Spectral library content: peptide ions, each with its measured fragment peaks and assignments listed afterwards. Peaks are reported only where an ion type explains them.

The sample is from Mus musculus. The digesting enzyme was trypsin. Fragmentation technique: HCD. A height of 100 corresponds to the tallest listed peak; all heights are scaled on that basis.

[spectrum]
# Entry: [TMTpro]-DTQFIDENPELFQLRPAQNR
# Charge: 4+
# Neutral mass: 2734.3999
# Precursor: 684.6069
mass & Rel. Int. & Ion \\
120.081 & 100 & imm F \\
175.119 & 18 & y1 \\
305.215 & 8 & whole tag \\
420.240 & 10 & b1 \\
521.289 & 12 & b2 \\
585.308 & 13 & y5 \\
621.353 & 8 & a3 \\
621.857 & 21 & y10^2 \\
649.348 & 70 & b3 \\
734.904 & 66 & y12^2 \\
768.424 & 9 & a4 \\
791.926 & 16 & y13^2 \\
796.417 & 46 & b4 \\
847.939 & 10 & y14-NH3^2 \\
856.448 & 24 & y14^2 \\
913.961 & 45 & y15^2 \\
970.505 & 9 & y16^2 \\
1112.596 & 8 & y9-NH3 \\
ID confidence: almost certain